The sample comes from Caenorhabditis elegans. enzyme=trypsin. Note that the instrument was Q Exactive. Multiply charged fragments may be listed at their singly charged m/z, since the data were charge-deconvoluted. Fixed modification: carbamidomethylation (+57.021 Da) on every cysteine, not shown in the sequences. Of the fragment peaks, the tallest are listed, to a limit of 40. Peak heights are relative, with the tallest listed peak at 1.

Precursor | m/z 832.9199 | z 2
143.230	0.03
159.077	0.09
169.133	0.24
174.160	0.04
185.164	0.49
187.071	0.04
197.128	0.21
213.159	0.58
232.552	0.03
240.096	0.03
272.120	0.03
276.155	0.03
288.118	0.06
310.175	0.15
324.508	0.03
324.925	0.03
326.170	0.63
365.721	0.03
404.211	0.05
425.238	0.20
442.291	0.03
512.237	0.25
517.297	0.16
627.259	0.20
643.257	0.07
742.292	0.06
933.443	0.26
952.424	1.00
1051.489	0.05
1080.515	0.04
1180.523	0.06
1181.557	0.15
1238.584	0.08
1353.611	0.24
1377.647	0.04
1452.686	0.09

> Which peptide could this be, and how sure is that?
VLVDGTFCNAALQEK - near certain

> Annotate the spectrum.
y2 276.16
y3 404.21
y4 517.30
y8 933.44
y9 1080.52
y10 1181.56
y11 1238.58
y12 1353.61
y13 1452.69
b2 213.16
a2 185.16

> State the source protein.
rRNA-processing protein UTP23 homolog (C34E10.10, Q95QS4), residues 28 to 42.

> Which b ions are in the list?
b2.

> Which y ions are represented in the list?
y2, y3, y4, y8, y9, y10, y11, y12 and y13.

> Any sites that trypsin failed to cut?
No missed sites.